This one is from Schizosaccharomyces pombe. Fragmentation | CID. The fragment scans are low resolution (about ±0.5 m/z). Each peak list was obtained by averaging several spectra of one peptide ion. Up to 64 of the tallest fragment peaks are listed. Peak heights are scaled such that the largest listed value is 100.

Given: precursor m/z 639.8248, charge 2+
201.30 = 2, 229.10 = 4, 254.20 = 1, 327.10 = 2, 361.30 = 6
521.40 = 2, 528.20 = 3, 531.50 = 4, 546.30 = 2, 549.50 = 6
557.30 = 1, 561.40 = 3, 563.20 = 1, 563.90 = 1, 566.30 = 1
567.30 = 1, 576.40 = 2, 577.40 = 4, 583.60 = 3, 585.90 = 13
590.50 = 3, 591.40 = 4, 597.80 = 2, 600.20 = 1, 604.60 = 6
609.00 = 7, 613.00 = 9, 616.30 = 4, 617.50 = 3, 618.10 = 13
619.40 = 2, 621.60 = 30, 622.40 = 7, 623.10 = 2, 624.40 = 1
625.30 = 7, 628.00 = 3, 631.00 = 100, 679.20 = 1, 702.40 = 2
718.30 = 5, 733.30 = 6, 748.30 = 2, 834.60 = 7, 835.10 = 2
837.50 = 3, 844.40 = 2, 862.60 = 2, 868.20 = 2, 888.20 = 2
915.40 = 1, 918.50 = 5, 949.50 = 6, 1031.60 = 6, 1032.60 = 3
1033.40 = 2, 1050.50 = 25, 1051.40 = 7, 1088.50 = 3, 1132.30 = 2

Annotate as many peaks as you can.
ion	m/z
y3 +ITK	361.30
y5 +GI	531.50
y8 +TSD	834.60
y9 +D	949.50
y10 +T	1050.50
y11^2 +E	590.50
b2 +VE	229.10
b7	748.30
b9 +GI	918.50
b10 +I	1031.60
b5-H2O	528.20
p-H2O^2	631.00
y10 M+1	1051.40

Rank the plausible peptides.
VETDTSDGIITK
Conf.: 99%

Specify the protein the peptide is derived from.
COP9 signalosome complex subunit 1 (csn1, O94308), residues 213 to 224.

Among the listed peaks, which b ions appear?
b2, b7, b9 and b10.

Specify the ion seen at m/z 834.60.
m/z 834.60 is y8: the last 8 residues (TSDGIITK), charge 1+.

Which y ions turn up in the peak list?
y3, y5, y8, y9, y10 and y11.